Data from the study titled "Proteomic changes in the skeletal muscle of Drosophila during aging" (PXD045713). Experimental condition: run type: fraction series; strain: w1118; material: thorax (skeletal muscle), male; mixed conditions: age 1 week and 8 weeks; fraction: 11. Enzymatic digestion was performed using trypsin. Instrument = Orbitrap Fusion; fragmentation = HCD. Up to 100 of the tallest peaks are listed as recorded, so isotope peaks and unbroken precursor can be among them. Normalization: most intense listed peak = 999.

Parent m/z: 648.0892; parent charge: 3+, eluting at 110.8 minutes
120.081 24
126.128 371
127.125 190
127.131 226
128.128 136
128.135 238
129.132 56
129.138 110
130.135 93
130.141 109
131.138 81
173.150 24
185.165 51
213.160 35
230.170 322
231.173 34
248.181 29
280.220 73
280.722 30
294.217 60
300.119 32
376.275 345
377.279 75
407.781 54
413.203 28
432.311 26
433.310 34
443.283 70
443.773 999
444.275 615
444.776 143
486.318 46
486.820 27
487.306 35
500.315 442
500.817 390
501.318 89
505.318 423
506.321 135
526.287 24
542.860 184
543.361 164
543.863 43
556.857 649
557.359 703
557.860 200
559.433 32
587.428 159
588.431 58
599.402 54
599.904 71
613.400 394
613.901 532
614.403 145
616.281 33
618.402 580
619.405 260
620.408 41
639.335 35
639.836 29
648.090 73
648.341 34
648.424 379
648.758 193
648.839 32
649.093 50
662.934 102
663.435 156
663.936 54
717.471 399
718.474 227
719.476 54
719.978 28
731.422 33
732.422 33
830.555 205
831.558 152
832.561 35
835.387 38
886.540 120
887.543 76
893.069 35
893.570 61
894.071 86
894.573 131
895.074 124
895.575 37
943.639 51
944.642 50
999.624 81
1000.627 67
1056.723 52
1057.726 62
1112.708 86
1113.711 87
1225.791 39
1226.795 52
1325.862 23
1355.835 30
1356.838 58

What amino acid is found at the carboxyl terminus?
K, that is, lysine.

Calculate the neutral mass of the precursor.
Computed: 1941.246 Da. Method: (m/z − 1.00728) × 3.

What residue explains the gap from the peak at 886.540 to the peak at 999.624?
The residue mass of leucine or isoleucine (L/I) is 113.084, which matches the gap of 113.084.

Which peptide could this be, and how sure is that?
(+229.16)-K(+229.16)PSDLLLVLEK(+229.16), secure

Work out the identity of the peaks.
126.128: reporter
127.125: reporter
127.131: reporter
128.128: reporter
128.135: reporter
129.132: reporter
129.138: reporter
130.135: reporter
130.141: reporter
131.138: reporter
185.165: internal LV-CO
213.160: internal LV
230.170: intact tag
231.173: intact tag iso1
294.217: b1++
300.119: internal PSD
376.275: y1+
377.279: y1+ iso1
413.203: internal PSDL
443.773: b4++
444.275: b4++ iso1
444.776: b4++ iso2
487.306: y2-H2O+
500.315: b5++
500.817: b5++ iso1
501.318: b5++ iso2
505.318: y2+
506.321: y2+ iso1
526.287: internal PSDLL
556.857: b6++
557.359: b6++ iso1
557.860: b6++ iso2
559.433: a1+
587.428: b1+
588.431: b1+ iso1
613.400: b7++
613.901: b7++ iso1
614.403: b7++ iso2
618.402: y3+
619.405: y3+ iso1
620.408: y3+ iso2
648.090: precursor+++
662.934: b8++
663.435: b8++ iso1
663.936: b8++ iso2
717.471: y4+
718.474: y4+ iso1
719.476: y4+ iso2
830.555: y5+
831.558: y5+ iso1
832.561: y5+ iso2
886.540: b4+
887.543: b4+ iso1
943.639: y6+
944.642: y6+ iso1
999.624: b5+
1000.627: b5+ iso1
1056.723: y7+
1057.726: y7+ iso1
1112.708: b6+
1113.711: b6+ iso1
1225.791: b7+
1226.795: b7+ iso1
1355.835: y10+

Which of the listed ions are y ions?
y1, y2, y3, y4, y5, y6, y7 and y10.